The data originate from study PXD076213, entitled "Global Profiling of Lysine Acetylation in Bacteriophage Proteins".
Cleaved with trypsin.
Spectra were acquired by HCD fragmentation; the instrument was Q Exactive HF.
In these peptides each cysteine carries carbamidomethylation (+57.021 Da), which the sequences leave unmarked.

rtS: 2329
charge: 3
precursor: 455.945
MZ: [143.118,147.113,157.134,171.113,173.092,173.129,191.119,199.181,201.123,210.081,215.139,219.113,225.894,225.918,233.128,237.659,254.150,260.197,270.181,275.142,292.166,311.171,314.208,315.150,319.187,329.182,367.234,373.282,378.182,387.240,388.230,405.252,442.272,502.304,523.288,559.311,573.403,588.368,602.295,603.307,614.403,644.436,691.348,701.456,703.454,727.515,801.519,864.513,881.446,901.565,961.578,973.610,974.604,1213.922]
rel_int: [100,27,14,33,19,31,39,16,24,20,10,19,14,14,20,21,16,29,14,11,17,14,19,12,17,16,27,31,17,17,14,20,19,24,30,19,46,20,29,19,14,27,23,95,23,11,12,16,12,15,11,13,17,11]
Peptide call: YKLPYGASILIK
Estimated confidence: low
Lower-ranked matches: YKLPYGASILLK (low)
Measured neutral mass: 1364.813 Da
Peaks accounted for (first sequence):
| m/z | ion |
|---|---|
| 147.113 | y1 |
| 260.197 | y2 |
| 275.142 | b2-NH3 |
| 292.166 | b2 |
| 314.208 | y6-NH3^2 |
| 329.182 | internal GASI |
| 373.282 | y3 |
| 387.240 | b3-H2O |
| 405.252 | b3 |
| 502.304 | b4 |
| 573.403 | y5 |
| 644.436 | y6 |
| 701.456 | y7 |
| 864.513 | y8 |
| 961.578 | y9 |